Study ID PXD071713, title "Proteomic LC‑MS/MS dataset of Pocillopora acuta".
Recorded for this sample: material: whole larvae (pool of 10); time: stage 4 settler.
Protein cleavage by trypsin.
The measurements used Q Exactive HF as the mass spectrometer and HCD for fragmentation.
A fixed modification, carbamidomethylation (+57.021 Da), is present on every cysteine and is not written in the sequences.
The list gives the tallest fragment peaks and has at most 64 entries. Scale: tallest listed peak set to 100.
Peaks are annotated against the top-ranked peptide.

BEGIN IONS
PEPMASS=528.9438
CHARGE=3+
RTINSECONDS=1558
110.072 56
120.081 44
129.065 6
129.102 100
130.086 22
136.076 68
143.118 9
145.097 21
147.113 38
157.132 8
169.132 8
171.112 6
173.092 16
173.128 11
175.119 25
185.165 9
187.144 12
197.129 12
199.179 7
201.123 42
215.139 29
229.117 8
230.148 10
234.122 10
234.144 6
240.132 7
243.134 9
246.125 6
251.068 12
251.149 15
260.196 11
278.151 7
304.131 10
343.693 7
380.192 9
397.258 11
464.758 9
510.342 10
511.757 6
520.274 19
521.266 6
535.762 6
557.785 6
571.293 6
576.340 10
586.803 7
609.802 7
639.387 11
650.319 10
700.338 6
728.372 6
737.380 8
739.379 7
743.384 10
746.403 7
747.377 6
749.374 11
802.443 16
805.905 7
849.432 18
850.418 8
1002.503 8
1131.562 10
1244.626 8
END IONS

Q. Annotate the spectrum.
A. y_1 +K 147.113, y_2 +M 278.151, y_4 +EL 520.274, y_9++ 535.762, y_10++ +A 571.293, y_12++ +SA 650.319, b_2 +TA 173.092, y_1-H2O 129.102, y_1-NH3 130.086, a_2 145.097, immonium H 110.072

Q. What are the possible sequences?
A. TALSAAHEGNIELMK
Posterior probability: 90%
Other candidates: none in contention

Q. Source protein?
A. Uncharacterized protein (PMEA_00026551, A0AAU9XMK0, Pocillopora meandrina), residues 159 to 173.